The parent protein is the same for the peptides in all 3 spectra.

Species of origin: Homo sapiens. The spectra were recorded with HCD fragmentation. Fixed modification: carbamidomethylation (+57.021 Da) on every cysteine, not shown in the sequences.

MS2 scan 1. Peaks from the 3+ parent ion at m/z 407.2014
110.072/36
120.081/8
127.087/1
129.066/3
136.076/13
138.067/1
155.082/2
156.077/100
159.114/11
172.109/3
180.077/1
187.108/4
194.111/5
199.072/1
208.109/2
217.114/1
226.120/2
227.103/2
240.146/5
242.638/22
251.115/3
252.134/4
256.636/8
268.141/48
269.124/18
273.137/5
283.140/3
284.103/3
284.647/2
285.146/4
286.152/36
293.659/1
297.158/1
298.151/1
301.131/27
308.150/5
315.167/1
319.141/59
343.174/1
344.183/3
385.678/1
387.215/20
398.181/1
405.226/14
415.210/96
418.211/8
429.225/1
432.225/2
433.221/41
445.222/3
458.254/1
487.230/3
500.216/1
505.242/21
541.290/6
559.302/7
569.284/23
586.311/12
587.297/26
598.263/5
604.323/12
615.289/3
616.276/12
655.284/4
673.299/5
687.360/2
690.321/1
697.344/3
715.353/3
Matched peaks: y1 156.077, y2 319.141, y3 418.211, y4 505.242, y6 690.321, b2 286.152, b3 433.221, b3++ 217.114, b5 587.297, b6 715.353, y1-H2O 138.067, y2-H2O 301.131, y4-H2O 487.230, y5-H2O 615.289, y5-NH3 616.276, y5-H2O++ 308.150, y6-NH3 673.299, y7-NH3++ 385.678, b2-H2O 268.141, b2-NH3 269.124, b3-H2O 415.210, b3-H2O++ 208.109, b4-H2O++ 256.636, b5-H2O 569.284, b5-H2O++ 285.146, b6-H2O 697.344, a3 405.226, a5 559.302, a6 687.360, internal PG-CO 127.087, internal PG 155.082, internal SV-CO 159.114, internal SV 187.108, internal PGQ 283.140, internal QSV-H2O 297.158, internal QSV 315.167, internal RFPG 458.254, Imm-H 110.072, Imm-F 120.081, Imm-Y 136.076
Best candidate: ERFPGQSVYH
Confidence in the match: 0.99

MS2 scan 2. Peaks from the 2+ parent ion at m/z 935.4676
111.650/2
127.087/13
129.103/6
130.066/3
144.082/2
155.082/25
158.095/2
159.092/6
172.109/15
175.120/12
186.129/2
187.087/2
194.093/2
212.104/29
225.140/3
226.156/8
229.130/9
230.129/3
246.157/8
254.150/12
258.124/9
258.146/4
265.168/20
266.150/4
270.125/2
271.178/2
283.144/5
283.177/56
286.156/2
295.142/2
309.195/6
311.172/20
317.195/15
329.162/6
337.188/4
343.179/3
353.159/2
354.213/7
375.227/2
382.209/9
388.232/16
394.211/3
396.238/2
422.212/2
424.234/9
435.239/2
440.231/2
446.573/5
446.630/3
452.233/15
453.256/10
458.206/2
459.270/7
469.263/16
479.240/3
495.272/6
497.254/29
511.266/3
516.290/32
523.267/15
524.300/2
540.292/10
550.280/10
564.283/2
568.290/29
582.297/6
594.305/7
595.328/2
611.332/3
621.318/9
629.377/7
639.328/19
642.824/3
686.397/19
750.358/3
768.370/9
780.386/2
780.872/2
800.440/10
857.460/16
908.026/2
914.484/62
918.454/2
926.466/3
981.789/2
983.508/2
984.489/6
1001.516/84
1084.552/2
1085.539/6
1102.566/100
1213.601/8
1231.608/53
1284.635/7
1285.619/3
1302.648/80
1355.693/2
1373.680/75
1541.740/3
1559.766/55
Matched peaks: y1 175.120, y2 246.157, y3 317.195, y4 388.232, y5 459.270, y6 516.290, y7 629.377, y8 686.397, y9 800.440, y10 857.460, y11 914.484, y12 1001.516, y13 1102.566, y14 1231.608, y15 1302.648, y16 1373.680, y17 1559.766, y17++ 780.386, b2 155.082, b3 212.104, b4 311.172, b5 497.254, b6 568.290, b7 639.328, b8 768.370, y1-NH3 158.095, y2-NH3 229.130, y12-H2O 983.508, y12-NH3 984.489, y13-H2O 1084.552, y13-NH3 1085.539, y14-H2O 1213.601, y15-H2O 1284.635, y15-NH3 1285.619, y15-H2O++ 642.824, y17-H2O 1541.740, b3-H2O 194.093, b5-H2O 479.240, b6-H2O 550.280, b7-H2O 621.318, b8-H2O 750.358, a2 127.087, a4 283.177, a6 540.292, a7 611.332, prec-H2O++ 926.466, internal WA-CO 230.129, internal PGV 254.150, internal WA 258.124, internal VW 286.156, internal WAA 329.162, internal GVW 343.179, internal PGVW 440.231, internal WAAE 458.206, internal PGVWA 511.266, Imm-W 159.092
Best candidate: GPGVWAAETSGGNGLGAAAAR
Confidence in the match: 0.99

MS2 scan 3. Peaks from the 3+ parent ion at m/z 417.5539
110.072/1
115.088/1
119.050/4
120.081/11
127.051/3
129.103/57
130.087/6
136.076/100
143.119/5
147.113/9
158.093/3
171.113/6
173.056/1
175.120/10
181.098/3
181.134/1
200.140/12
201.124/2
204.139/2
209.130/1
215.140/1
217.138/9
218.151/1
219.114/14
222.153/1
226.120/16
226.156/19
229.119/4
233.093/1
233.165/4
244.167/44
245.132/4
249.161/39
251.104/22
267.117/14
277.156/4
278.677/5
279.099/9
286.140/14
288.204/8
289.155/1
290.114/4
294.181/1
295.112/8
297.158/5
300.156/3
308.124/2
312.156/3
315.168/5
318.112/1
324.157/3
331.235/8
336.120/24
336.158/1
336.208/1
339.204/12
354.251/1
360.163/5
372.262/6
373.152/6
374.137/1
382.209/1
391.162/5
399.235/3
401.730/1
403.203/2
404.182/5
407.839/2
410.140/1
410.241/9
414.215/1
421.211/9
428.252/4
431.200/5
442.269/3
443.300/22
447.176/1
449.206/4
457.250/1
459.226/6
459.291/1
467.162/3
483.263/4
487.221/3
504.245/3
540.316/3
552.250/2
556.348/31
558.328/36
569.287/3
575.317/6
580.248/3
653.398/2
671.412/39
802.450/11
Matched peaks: y1 147.113, y2 244.167, y3 372.262, y4 443.300, y4++ 222.153, y5 558.328, y6 671.412, y6++ 336.208, y7 802.450, y7++ 401.730, y8++ 483.263, y10++ 569.287, b2 171.113, b3 286.140, b4 449.206, b5 580.248, b9++ 504.245, y1-H2O 129.103, y1-NH3 130.087, y2-H2O 226.156, y3-H2O 354.251, y5-H2O 540.316, y6-H2O 653.398, a2 143.119, a4 421.211, a5 552.250, internal GD 173.056, internal AK 200.140, internal LD-CO 201.124, internal ML-CO 217.138, internal LD 229.119, internal ML 245.132, internal DY-CO 251.104, internal YM-CO 267.117, internal DY 279.099, internal YM 295.112, internal LDA 300.156, internal DAK 315.168, internal GDY 336.120, internal MLD 360.163, internal DYM 410.140, internal LDAK 428.252, internal MLDA 431.200, internal GDYM 467.162, Imm-Y 136.076
Best candidate: LGDYMLDAKPK
Confidence in the match: 0.99

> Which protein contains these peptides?
Ubiquitin carboxyl-terminal hydrolase MINDY-2 (MINDY2, Q8NBR6).

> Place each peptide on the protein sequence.
GPGVWAAETSGGNGLGAAAAR (40-60), ERFPGQSVYH (235-244), LGDYMLDAKPK (299-309).

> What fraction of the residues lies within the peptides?
Coverage 7% (42/621 residues).